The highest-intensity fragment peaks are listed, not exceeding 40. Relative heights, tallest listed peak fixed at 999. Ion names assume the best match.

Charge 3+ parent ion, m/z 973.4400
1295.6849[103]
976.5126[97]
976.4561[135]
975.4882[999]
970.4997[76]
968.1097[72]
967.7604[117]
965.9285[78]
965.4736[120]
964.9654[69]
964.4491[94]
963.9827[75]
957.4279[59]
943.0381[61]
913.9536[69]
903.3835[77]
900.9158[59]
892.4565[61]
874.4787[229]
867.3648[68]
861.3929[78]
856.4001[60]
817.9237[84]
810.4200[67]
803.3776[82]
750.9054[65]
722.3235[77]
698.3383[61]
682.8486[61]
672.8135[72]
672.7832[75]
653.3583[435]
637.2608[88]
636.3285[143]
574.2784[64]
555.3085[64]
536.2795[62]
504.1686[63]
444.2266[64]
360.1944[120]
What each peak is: 637.2608 (b11^2), 672.7832 (b12^2), 722.3235 (b13^2), 444.2266 (y3-18), 504.1686 (b4-17), 967.7604 (parent-17^3)
Best candidate: NNYEHENMVAAAVITDTHETSEWTR 60%
Precursor neutral mass: 2917.298 Da

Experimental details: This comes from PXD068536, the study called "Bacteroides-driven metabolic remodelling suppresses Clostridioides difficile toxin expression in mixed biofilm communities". Organism: Phocaeicola dorei CL02T00C15. Conditions of this sample: strain: CL02T00C15; medium: SAB+ broth. Proteins were digested with trypsin. The mass spectrometer used for acquisition was timsTOF Pro.